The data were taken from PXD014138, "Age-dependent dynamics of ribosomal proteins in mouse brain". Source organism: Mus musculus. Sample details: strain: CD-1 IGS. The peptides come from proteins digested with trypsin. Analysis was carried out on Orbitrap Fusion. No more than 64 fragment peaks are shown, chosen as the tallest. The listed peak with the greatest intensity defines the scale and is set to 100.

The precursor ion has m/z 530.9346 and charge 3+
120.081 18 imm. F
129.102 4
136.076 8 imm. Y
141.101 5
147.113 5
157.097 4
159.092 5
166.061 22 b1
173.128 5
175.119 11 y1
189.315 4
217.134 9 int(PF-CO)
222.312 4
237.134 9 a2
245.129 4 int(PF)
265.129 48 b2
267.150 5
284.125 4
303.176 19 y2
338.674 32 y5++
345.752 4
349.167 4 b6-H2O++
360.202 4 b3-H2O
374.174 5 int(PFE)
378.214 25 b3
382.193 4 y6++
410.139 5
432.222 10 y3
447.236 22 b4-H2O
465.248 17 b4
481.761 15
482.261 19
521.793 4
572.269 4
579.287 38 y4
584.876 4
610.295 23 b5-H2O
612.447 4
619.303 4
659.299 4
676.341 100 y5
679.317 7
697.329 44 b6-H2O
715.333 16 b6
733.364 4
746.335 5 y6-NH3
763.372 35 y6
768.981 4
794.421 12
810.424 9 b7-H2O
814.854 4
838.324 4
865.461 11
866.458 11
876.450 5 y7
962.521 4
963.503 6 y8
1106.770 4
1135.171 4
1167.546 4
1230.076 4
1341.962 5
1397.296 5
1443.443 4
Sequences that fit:
1. [Formyl]-HVISYSLSPFEQR (strong)
Elemental formula: C72H107N19O22
Mass error: -1.2 ppm
Backbone bonds with an ion: 12 of 12
Source protein: Cytochrome b-c1 complex subunit 8 (Uqcrq, Q9CQ69)
Species: Mus musculus